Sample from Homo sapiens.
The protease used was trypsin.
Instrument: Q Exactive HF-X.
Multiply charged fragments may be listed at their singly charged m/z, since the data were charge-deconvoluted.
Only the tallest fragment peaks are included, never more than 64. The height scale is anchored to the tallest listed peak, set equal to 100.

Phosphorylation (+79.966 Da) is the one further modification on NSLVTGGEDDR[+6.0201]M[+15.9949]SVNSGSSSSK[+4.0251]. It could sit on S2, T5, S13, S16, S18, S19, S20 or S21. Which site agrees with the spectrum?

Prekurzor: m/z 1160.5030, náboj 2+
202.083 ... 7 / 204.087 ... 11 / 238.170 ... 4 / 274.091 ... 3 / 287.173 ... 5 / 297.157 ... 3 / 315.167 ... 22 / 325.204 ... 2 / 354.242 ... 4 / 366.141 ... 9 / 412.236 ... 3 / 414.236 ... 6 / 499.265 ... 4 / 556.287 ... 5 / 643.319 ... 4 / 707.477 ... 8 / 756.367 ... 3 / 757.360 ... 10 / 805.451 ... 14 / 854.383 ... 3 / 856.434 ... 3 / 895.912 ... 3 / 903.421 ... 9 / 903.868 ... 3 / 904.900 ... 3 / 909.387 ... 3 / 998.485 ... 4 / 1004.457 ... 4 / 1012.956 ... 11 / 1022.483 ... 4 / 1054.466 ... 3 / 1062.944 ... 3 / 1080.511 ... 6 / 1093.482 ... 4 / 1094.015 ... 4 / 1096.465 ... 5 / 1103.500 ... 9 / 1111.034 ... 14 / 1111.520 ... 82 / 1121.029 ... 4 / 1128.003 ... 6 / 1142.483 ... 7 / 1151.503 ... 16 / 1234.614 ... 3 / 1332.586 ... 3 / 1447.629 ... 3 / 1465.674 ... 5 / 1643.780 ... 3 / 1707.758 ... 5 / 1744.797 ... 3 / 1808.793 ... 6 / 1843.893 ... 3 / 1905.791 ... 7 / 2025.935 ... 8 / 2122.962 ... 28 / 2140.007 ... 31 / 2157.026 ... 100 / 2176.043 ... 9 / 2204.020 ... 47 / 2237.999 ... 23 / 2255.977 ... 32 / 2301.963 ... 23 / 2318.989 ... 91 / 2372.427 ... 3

Take y7 at 643.319, y8 at 757.360 and y9 at 856.434: this evidence fits S13 and not S16. The modification must be on S13, not on S18, to fit y5 at 499.265, y6 at 556.287 and y8 at 757.360. Placement on S13 fits y5 at 499.265, y6 at 556.287 and y8 at 757.360; placement on S19 does not. Position of the modification: S13. Written out: NSLVTGGEDDR[+6.0201]M[+15.9949]S[+79.9663]VNSGSSSSK[+4.0251].

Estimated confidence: confident, 99%
Peak labels:
1111.520	parent-H3PO4++
315.167	b3
1151.503	parent-H2O++
757.360	y8
1103.500	y21++
202.083	b2
414.236	b4
1808.793	y18-H3PO4
287.173	a3
556.287	y6
1707.758	y17-H3PO4
1465.674	b14-H3PO4
499.265	y5
643.319	y7
238.170	y2
854.383	y17-H3PO4++
1234.614	y12-H3PO4
297.157	b3-H2O
904.900	y18-H3PO4++
412.236	y4
1332.586	y12
856.434	y9
1447.629	y13
325.204	y3